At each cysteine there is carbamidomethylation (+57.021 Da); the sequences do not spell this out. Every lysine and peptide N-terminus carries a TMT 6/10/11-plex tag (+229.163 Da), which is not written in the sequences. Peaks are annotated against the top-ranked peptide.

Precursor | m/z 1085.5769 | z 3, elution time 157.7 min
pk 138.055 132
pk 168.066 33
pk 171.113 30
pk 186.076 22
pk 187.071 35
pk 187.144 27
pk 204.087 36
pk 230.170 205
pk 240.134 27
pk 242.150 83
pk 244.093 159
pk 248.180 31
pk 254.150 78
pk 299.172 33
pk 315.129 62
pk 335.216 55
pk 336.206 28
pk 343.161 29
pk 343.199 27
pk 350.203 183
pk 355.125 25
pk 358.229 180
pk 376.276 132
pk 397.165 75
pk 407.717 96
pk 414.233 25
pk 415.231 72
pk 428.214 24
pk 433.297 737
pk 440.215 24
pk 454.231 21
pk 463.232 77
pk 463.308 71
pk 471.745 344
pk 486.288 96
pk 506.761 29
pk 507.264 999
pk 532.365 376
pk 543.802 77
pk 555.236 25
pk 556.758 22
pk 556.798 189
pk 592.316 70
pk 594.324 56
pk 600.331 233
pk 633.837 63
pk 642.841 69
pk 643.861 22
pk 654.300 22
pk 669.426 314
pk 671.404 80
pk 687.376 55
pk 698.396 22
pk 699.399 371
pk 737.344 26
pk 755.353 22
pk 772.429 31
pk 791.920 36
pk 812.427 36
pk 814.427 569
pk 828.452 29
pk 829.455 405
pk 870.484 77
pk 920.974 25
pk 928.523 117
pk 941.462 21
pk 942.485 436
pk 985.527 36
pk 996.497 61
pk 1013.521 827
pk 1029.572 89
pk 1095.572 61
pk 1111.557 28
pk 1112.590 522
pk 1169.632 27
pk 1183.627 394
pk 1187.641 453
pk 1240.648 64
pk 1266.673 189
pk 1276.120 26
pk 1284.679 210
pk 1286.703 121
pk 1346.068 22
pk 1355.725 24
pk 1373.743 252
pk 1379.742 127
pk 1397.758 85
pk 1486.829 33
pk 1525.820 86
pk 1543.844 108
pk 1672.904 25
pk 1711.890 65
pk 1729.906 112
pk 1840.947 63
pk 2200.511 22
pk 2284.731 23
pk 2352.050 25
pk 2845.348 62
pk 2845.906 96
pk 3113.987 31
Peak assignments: y1 +K (376.276), y2 +G (433.297), y3 +V (532.365), y4 +H (669.426), y4++ (335.216), y5 +C (829.455), y5++ (415.231), y6 +V (928.523), y7 +T (1029.572), y8++ +G (543.802), y9 +T (1187.641), y9++ (594.324), y10 +V (1286.703), y10++ (643.861), y11 +S (1373.743), y11++ (687.376), y12 +L (1486.829), y13 +G (1543.844), y13++ (772.429), y14 +E (1672.904), y15 +G (1729.906), b1 +Q (358.229), b2 +Q (486.288), b3 +N (600.331), b4 +V (699.399), b5 +D (814.427), b6 +Q (942.485), b7 +A (1013.521), b8 +V (1112.590), b9 +A (1183.627), b10 +T (1284.679), b11 +L (1397.758), b12 +Q (1525.820), b14 +GE (1711.890), y5-NH3 (812.427), y9-H2O (1169.632), y11-H2O (1355.725), y16-NH3 (1840.947), y16-NH3++ (920.974), b7-NH3 (996.497), b8-NH3 (1095.572), b10-H2O (1266.673), b11-H2O (1379.742), a4 (671.404), a7 (985.527), int(AV) (171.113), int(GE) (187.071), int(LQ) (242.150), int(DQ) (244.093), int(QAV) (299.172), int(DQA) (315.129), int(VDQ) (343.161), int(TLQ) (343.199), int(VCH) (397.165), int(ATLQ) (414.233), int(LQGE) (428.214), whole tag (230.170)
Leading candidate: QQNVDQAVATLQGEGLSVTGTVCHVGK
Match probability: 99%
Modifications: only the fixed ones
Chemical formula: C132[13C]8H234N38[15N]2O46S
Monoisotopic mass: 3253.7131 Da
Precursor error: -1.3 ppm
Cleavages seen: 26 of 26
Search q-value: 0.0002

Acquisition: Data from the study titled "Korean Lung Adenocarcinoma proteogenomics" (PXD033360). organism=Homo sapiens. Sample conditions: material: lung tissue; clinical group: never-smoker lung adenocarcinoma without EGFR or ALK alteration; extract: tryptic peptides, high-pH reversed-phase fraction, global proteome; fraction: 16. Proteins were digested with trypsin. Spectra from Q Exactive, fragmentation method HCD.